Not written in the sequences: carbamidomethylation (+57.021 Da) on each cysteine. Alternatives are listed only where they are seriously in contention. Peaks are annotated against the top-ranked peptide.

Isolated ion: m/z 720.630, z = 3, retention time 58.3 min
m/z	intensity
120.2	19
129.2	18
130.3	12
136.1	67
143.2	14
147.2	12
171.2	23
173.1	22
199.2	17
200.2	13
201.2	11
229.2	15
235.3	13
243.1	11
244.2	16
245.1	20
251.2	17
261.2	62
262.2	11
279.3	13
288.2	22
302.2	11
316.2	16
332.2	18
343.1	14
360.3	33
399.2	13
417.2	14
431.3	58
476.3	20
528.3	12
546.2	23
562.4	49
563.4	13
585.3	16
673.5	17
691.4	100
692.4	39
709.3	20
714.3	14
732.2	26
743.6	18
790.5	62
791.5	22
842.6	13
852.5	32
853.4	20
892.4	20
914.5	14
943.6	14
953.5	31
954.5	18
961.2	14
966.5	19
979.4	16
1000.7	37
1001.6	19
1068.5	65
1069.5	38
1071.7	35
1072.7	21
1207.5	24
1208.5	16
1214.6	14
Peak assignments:
mz,ion
129.2,y1-H2O
136.1,imm. Y
147.2,y1
173.1,b2
244.2,y2-NH3
261.2,y2
288.2,b3
360.3,y3
399.2,b4-H2O
417.2,b4
431.3,y4
546.2,b5
562.4,y5
563.4,y5 isotope
585.3,b6-H2O
691.4,y6
692.4,y6 isotope
714.3,b7-H2O
732.2,b7
790.5,y7
791.5,y7 isotope
892.4,b8
953.5,y8
954.5,y8 isotope
979.4,b9
1068.5,y9
1069.5,y9 isotope
1207.5,b11
1208.5,b11 isotope
Candidate: GDDEEGECSIDYVEMAVNK - 99%
Molecular formula: C87H134N22O38S2 | Calculated mass: 2158.8671 Da | Measured neutral mass: 2158.868 Da

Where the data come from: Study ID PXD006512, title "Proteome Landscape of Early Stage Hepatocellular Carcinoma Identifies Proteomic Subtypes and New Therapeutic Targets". The sample material stems from Homo sapiens. The proteins were cleaved with trypsin. Run on Orbitrap Fusion, fragmented with HCD. Fragment masses are of low resolution, good to about 0.5 m/z.